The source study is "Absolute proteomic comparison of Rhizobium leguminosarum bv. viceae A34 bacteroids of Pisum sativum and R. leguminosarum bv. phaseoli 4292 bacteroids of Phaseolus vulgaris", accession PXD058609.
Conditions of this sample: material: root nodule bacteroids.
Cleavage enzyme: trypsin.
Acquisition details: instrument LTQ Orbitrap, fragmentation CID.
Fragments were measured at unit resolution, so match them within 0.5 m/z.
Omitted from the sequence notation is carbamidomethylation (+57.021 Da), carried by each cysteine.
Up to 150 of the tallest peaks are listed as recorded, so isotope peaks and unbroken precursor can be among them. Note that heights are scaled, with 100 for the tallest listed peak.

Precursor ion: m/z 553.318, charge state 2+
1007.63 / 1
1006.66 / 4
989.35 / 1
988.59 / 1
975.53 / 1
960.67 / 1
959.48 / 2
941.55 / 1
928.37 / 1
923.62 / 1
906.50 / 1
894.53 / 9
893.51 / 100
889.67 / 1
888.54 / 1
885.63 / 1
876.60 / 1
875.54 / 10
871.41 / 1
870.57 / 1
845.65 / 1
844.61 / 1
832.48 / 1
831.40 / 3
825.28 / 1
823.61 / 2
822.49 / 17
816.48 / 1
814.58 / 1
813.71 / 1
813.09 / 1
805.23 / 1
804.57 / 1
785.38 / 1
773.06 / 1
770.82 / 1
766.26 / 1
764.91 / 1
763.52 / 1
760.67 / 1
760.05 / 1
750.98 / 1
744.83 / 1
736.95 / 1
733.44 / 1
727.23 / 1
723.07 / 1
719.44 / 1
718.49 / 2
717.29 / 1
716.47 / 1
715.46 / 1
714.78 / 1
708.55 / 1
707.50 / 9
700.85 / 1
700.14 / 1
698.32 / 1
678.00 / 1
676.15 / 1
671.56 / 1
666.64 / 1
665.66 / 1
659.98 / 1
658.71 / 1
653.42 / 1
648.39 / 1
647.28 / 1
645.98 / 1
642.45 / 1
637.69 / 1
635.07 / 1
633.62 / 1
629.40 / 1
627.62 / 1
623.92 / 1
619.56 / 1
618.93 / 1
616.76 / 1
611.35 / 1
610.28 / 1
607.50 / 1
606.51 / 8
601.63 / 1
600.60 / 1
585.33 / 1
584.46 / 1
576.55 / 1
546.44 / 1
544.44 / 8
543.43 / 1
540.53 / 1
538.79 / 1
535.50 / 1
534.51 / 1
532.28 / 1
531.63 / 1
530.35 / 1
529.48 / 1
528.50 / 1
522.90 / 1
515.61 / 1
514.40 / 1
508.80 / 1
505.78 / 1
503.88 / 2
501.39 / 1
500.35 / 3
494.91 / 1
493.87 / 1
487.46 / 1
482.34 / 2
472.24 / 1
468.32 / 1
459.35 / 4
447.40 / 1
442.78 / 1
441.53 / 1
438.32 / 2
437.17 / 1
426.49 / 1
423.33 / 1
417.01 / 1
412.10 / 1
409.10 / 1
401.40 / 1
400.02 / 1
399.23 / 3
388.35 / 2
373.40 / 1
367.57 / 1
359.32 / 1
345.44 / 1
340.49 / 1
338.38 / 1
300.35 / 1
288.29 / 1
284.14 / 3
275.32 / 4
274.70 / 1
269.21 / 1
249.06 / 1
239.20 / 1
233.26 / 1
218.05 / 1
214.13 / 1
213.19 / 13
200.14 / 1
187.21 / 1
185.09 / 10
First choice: VLADTFALGAK
Assignment confidence: high
Mods: none; Calculated mass: 1104.6179 Da; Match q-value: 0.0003
Interpreted peaks: 275.32 = y3 +GAK | 388.35 = y4 +L | 459.35 = y5 +A | 606.51 = y6 +F | 707.50 = y7 +T | 822.49 = y8 +D | 893.51 = y9 +A | 1006.66 = y10 +L | 503.88 = y10++ | 213.19 = b2 +VL | 284.14 = b3 +A | 399.23 = b4 +D | 500.35 = b5 +T | 718.49 = b7 +FA | 831.40 = b8 +L | 875.54 = y9-H2O | 438.32 = y9-H2O++ | 185.09 = a2 | 544.44 = p-H2O++ | 501.39 = b5 13C | 607.50 = y6 13C | 708.55 = y7 13C | 719.44 = b7 13C | 823.61 = y8 13C | 832.48 = b8 13C | 876.60 = y9-H2O 13C | 894.53 = y9 13C | 1007.63 = y10 13C